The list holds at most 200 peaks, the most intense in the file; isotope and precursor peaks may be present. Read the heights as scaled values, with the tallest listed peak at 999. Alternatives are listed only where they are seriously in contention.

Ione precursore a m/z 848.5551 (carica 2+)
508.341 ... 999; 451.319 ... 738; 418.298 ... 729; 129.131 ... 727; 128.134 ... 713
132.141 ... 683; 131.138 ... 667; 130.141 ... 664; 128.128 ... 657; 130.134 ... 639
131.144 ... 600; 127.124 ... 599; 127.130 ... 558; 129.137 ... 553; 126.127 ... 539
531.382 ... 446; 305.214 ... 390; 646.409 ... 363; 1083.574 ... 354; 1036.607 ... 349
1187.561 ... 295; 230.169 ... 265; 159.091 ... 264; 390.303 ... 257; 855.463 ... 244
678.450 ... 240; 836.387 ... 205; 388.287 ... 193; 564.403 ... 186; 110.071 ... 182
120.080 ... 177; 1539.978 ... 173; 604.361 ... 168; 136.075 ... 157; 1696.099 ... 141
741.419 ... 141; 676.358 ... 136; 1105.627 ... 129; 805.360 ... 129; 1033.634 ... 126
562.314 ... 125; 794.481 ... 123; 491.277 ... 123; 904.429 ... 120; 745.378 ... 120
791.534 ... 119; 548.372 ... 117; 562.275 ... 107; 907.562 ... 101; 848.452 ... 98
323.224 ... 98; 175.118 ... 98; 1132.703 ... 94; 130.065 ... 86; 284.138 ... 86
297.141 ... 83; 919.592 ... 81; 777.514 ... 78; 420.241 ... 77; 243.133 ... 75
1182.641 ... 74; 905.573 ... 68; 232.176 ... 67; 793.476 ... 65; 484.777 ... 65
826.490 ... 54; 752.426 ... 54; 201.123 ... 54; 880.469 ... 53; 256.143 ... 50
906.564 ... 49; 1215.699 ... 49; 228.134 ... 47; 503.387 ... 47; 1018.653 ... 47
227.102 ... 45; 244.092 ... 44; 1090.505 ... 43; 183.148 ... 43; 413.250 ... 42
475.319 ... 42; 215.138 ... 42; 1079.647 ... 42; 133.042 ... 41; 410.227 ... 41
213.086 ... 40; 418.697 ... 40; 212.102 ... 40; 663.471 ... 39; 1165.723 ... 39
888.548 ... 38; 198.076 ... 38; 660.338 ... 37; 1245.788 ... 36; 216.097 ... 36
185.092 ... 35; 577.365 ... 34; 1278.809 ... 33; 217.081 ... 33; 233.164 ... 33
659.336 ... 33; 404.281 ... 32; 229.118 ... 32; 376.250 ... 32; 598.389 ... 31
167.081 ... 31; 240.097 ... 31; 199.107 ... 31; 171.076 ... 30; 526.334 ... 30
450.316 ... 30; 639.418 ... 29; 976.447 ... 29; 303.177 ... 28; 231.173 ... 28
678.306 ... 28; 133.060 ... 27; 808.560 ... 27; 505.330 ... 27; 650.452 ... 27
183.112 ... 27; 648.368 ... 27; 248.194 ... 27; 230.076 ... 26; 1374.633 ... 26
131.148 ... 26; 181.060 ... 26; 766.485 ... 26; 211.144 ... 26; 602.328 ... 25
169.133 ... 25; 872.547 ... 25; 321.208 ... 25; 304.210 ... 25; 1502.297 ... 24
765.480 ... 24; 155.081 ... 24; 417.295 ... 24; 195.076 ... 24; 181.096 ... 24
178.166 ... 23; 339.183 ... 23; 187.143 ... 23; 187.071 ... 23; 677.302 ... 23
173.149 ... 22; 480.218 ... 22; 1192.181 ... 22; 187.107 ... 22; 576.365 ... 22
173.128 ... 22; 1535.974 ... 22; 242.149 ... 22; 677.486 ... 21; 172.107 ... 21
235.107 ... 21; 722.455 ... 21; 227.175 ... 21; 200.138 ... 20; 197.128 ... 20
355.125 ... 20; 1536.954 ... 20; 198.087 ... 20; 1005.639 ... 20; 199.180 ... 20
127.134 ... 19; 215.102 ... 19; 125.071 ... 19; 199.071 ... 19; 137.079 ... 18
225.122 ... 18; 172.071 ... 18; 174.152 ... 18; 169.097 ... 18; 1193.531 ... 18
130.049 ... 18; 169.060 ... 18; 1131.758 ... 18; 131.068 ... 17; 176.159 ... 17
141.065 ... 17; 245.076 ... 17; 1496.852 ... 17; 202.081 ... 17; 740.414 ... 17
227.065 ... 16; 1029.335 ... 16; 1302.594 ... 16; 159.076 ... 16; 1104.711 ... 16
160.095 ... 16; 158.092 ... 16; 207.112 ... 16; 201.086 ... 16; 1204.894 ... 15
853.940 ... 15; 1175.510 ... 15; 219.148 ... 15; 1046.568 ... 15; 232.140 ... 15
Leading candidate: (tmtpro)-LIFLQNVIK(tmtpro) (99%)
PTMs: a TMTpro tag on the N-terminus and a TMTpro tag on K9; Intensity explained: 54%; Organism: Mus musculus; Neutral mass: 1695.096 Da
Fragment annotation: 120.080 immonium F; 126.127 reporter; 127.124 reporter; 127.130 reporter; 127.134 reporter; 128.128 reporter; 128.134 reporter; 129.131 reporter; 129.137 reporter; 130.134 reporter; 130.141 reporter; 131.138 reporter; 131.144 reporter; 131.148 reporter; 132.141 reporter; 305.214 cleaved tag; 390.303 a1; 418.298 b1; 451.319 y1; 503.387 a2; 531.382 b2; 564.403 y2; 650.452 a3; 663.471 y3; 678.450 b3; 777.514 y4; 791.534 b4; 888.548 y5-NH3; 905.573 y5; 919.592 b5; 1005.639 a6; 1018.653 y6; 1033.634 b6; 1104.711 a7; 1132.703 b7; 1165.723 y7; 1245.788 b8; 1278.809 y8; 1696.099 p

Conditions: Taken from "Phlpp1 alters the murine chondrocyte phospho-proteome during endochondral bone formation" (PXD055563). The specimen is from Mus musculus. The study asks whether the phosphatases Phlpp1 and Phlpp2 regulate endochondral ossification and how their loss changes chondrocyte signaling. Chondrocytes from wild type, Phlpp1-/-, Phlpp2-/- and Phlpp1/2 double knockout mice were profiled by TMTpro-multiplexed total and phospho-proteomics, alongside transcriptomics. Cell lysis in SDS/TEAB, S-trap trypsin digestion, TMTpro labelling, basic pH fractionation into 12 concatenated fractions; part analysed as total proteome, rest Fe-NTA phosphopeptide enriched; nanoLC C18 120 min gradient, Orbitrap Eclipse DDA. Sample conditions: material: chondrocytes; extract: total protein (unenriched); fraction: 09. Digestion was done with trypsin.